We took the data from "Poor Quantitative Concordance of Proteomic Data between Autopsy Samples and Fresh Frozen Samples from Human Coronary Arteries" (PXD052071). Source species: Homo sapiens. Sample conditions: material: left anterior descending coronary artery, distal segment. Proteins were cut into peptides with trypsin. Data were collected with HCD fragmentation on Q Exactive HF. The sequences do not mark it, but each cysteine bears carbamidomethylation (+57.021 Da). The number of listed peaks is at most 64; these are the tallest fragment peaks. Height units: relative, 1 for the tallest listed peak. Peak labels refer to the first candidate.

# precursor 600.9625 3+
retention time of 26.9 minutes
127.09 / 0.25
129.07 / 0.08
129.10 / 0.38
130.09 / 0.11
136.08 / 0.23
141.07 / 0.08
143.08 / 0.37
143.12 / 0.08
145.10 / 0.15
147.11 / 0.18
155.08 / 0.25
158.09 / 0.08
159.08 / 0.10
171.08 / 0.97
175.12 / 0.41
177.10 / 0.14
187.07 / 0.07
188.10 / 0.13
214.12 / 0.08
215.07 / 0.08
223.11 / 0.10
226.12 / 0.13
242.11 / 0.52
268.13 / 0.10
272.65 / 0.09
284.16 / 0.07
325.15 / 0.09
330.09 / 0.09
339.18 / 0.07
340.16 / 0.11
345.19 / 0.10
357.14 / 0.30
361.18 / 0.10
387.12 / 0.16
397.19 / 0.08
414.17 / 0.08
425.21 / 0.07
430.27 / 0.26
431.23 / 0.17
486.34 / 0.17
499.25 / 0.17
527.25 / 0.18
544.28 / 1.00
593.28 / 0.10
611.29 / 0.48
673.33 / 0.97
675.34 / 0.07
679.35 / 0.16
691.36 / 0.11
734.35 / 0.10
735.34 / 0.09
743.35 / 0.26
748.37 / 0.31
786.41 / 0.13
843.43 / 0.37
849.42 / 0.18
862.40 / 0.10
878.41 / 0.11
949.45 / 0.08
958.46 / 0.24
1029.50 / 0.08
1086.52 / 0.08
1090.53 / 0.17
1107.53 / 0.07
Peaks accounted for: [(175.12, "y1 +R"), (431.23, "y5"), (544.28, "y6 +P[Oxidation]"), (272.65, "y6++"), (691.36, "y7 +F"), (748.37, "y8 +G"), (849.42, "y9 +T"), (425.21, "y9++"), (1090.53, "y12 +P[Oxidation]GA"), (129.07, "b2 +GA"), (527.25, "b12++"), (158.09, "y1-NH3"), (593.28, "y13-H2O++"), (242.11, "int P[Oxidation]GA")]
Rank 1: GARGAQGP[Oxidation]P[Oxidation]GATGFP[Oxidation]GAAGR
Confidence in the match: 35%
Precursor neutral mass: 1799.866 Da